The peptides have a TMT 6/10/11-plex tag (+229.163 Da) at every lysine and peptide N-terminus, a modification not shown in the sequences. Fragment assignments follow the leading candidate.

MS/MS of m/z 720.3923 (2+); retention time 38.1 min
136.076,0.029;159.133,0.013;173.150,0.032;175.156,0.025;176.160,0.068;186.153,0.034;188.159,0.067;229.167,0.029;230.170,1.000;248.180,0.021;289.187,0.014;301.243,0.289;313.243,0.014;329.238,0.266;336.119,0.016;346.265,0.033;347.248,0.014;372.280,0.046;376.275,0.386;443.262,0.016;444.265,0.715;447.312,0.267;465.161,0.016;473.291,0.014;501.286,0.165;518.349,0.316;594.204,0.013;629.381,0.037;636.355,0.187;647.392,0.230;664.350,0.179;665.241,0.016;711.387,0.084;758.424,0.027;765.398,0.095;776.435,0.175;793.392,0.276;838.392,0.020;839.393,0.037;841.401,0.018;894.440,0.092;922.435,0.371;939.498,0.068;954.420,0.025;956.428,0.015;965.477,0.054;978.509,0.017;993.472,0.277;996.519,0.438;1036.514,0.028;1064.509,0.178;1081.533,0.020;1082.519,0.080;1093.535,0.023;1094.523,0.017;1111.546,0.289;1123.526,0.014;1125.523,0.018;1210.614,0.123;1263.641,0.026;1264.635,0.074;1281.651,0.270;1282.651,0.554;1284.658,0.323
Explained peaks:
136.076	immonium Y
230.170	cleaved tag
301.243	a1
329.238	b1
336.119	DGY internal
376.275	y1
444.265	b2
447.312	y2
465.161	DGYE internal
473.291	a3
501.286	b3
518.349	y3
629.381	y4-H2O
636.355	a4
647.392	y4
664.350	b4
711.387	parent-H2O^2
758.424	y5-H2O
765.398	a5
776.435	y5
793.392	b5
894.440	a6
922.435	b6
939.498	y6
965.477	a7
978.509	y7-H2O
993.472	b7
996.519	y7
1036.514	a8
1064.509	b8
1093.535	y8-H2O
1094.523	y8-NH3
1111.546	y8
Candidate peptides:
  VDGYEEAAK: firm, 99%
Modifications: only the fixed ones
Formula: C58[13C]8H104N12[15N]2O21
Calculated monoisotopic mass: 1438.7710 Da
Mass error: -0.6 ppm
Share of listed intensity explained: 76%
Cleavages seen: 8 of 8
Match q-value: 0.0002
Protein match: Protein mini spindles (msps, Q9VEZ3)
Position in protein: 25-33

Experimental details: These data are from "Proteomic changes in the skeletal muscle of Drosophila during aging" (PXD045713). Sample origin: Drosophila melanogaster. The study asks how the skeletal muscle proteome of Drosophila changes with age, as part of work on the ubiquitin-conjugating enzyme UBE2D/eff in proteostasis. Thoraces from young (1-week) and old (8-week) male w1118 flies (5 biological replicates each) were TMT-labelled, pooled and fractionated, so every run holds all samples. Sample details: run type: fraction series; strain: w1118; material: thorax (skeletal muscle), male; mixed conditions: age 1 week and 8 weeks; fraction: 1. Cleaved with trypsin. The mass spectrometer used was Orbitrap Fusion, with HCD as the fragmentation method.